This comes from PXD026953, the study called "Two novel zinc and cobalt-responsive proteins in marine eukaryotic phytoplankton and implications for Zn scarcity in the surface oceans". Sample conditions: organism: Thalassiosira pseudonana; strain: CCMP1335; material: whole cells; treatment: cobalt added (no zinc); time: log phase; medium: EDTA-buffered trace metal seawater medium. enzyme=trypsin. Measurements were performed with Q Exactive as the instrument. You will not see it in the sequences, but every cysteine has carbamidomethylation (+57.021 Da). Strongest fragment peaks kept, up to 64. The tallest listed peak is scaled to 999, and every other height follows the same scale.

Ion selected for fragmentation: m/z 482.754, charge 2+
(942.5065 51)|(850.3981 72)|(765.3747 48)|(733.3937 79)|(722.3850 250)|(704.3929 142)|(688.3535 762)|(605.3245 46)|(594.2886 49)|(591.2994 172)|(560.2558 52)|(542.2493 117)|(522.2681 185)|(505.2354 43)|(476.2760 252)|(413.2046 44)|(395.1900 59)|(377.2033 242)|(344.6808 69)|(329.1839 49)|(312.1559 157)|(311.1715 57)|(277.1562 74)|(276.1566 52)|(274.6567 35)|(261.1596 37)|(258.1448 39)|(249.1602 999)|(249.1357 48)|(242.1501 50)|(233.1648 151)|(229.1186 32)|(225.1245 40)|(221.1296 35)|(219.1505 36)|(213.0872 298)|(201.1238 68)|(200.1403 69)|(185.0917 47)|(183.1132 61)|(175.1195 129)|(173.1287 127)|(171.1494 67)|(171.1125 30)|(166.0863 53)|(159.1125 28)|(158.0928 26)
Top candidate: YLPDVTEK
Match confidence: firm, 99%
Mods: none
Explained intensity: 64%
Bond coverage: 5 of 7
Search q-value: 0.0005
Explained peaks: internal VT-CO at 173.1287, internal VT-H2O at 183.1132, internal PD-CO at 185.0917, internal VT at 201.1238, internal PD at 213.0872, a2+ at 249.1602, y2-H2O+ at 258.1448, y2+ at 276.1566, b2+ at 277.1562, internal PDV at 312.1559, y6++ at 344.6808, y3+ at 377.2033, internal PDVT at 413.2046, y4+ at 476.2760, internal PDVTE at 542.2493, y5+ at 591.2994, y6+ at 688.3535